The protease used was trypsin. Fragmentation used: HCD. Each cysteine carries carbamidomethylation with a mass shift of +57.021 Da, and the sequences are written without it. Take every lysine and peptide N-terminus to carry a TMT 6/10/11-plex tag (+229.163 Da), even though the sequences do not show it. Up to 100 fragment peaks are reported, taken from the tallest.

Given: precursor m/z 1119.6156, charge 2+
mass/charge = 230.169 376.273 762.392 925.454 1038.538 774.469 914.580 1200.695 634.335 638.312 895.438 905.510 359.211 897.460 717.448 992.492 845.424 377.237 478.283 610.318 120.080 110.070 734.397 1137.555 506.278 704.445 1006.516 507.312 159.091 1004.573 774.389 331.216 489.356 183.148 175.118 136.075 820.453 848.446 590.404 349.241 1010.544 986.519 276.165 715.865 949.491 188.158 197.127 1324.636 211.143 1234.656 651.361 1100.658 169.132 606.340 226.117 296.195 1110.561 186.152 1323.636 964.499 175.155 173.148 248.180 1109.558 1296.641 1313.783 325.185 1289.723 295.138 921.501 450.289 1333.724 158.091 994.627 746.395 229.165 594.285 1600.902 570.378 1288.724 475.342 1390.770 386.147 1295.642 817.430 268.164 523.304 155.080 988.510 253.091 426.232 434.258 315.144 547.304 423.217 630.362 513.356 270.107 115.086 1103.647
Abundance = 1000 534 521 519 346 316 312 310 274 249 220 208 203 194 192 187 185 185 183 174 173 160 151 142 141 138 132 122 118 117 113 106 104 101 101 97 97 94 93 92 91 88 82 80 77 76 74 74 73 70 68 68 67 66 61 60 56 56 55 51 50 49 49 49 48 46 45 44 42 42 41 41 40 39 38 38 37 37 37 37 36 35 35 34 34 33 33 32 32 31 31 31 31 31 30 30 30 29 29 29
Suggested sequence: EFQQYLPVVMGPLMK
Probability: 0.99
PTMs: only the fixed ones
Elemental formula: C99[13C]8H170N20[15N]2O25S2
Precursor mass error: -8.6 ppm
Backbone bonds with an ion: 13 of 14
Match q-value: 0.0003
Measured neutral mass: 2237.217 Da
Order not shown by the fragments: P12-L13
Assigned peaks: 376.273: y1, 507.312: y2, 717.448: y4, 774.469: y5, 905.510: y6, 1004.573: y7, 1103.647: y8, 1200.695: y9, 1313.783: y10, 359.211: b1, 506.278: b2, 634.335: b3, 762.392: b4, 925.454: b5, 1038.538: b6, 1234.656: b8, 1333.724: b9, 331.216: a1, 478.283: a2, 606.340: a3, 734.397: a4, 897.460: a5, 1010.544: a6, 268.164: GPL internal, 296.195: PVV internal, 120.080: immonium F, 136.075: immonium Y, 230.169: cleaved tag